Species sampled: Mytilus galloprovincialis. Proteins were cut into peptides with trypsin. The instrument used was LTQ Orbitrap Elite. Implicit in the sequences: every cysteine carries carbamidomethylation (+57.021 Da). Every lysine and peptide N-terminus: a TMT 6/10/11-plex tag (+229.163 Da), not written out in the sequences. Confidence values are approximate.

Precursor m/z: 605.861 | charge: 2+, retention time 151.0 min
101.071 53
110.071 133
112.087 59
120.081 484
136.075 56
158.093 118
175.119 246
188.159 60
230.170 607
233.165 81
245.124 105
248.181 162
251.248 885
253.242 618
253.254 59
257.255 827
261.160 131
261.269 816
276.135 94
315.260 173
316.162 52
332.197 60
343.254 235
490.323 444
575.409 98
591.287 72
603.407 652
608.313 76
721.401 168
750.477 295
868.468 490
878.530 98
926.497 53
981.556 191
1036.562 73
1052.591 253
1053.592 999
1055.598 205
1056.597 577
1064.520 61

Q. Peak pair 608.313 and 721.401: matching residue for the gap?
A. A difference of 113.088 is observed; it matches leucine or isoleucine (L/I), residue mass 113.084.

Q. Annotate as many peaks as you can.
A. y1 +R (175.12); y5 (608.31); y6 +I (721.40); y7 +F (868.47); b1 +I (343.25); b2 +F (490.32); b3 +I (603.41); b4 +F (750.48); b5 +Q (878.53); y1-NH3 (158.09); y2-NH3 (245.12); y3-NH3 (316.16); y5-NH3 (591.29); a1 (315.26); a3 (575.41); Q immonium (101.07); R-NH3 immonium (112.09); F immonium (120.08); tag ion (230.17)

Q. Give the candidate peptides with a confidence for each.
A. {"IFIFQASR": 0.99}

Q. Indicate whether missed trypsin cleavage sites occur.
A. No site was missed.

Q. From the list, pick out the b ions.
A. b1, b2, b3, b4 and b5.

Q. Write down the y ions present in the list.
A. y1, y5, y6 and y7.